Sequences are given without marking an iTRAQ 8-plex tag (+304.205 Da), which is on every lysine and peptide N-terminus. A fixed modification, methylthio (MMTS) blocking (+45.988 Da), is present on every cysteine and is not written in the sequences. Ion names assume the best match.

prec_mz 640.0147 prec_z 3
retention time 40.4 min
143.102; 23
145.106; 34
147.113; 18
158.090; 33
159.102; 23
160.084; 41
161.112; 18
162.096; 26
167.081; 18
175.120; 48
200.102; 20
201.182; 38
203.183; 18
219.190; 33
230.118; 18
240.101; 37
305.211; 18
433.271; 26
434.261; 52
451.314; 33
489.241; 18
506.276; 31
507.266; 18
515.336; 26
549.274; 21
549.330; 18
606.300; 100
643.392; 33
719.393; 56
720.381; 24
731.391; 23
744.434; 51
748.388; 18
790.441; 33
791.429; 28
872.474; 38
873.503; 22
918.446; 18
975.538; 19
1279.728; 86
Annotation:
175.120: y1
515.336: y4
643.392: y5
744.434: y6
434.261: b1
549.274: b2
606.300: b3
719.393: b4
790.441: b5
158.090: y1-NH3
Shortlist:
* EDGLAQQQTQLNLR, probability 0.99
Modified residues: only the fixed ones; Molecular formula: C73[13C]7H136N25[15N]O28; Backbone bonds with an ion: 9 of 13; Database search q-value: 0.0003; Protein: Fatty acid synthase (FASN, P49327); Position in protein: 2207-2220; Protein's organism: Homo sapiens

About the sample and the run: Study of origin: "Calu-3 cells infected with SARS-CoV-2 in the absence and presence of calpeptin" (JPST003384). The biological material was derived from Homo sapiens. Cell lysate proteins digested and fractionated (apparently cation exchange, CEX fractions); 85 min LC gradient on a TripleTOF 5600. Sample details: strain: Calu-3; material: cells. The enzyme used for digestion was trypsin. Tandem mass spectra were obtained on TripleTOF 5600.